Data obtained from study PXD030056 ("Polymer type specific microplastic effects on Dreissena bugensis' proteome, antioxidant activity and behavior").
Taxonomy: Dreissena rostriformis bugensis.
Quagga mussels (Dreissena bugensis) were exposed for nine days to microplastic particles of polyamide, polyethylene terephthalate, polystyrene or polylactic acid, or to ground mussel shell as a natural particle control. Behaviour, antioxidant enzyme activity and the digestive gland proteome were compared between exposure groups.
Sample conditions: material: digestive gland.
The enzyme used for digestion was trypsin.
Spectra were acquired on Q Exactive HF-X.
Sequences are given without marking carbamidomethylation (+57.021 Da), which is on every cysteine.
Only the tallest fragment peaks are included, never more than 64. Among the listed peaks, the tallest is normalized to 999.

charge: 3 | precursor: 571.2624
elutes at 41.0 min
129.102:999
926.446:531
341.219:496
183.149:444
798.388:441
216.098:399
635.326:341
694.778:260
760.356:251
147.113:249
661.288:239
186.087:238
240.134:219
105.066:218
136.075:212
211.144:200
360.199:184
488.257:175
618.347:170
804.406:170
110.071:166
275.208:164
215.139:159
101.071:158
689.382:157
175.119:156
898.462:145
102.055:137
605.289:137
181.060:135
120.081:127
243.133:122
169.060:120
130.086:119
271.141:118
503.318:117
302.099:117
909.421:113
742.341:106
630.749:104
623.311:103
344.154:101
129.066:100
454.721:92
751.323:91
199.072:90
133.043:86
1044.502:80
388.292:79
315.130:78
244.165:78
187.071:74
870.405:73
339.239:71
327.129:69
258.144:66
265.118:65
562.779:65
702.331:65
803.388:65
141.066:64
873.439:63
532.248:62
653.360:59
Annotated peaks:
* 129.102 = y1-H2O
* 183.149 = a2
* 694.778 = y13^2
* 147.113 = y1
* 211.144 = b2
* 110.071 = Imm-H
* 101.071 = Imm-Q
* 102.055 = Imm-E
* 605.289 = y5
* 130.086 = y1-NH3
* 742.341 = y6
* 630.749 = y11^2
* 751.323 = y14^2
* 133.043 = Imm-C(cam)
* 870.405 = y8
* 258.144 = y2-H2O
ID: LPIGACDDGAHSQNEK
Confidence: probable
Modifications: only the fixed ones
Precursor error: +1.3 ppm
Share of listed intensity explained: 31%
Cleavages seen: 7 of 15
Protein: Peptidase M20 dimerisation domain-containing protein (DPMN_000796, A0A9D4RS62)
Protein positions: 432-447
Precursor neutral mass: 1710.765 Da
Termini: one end was not made by the enzyme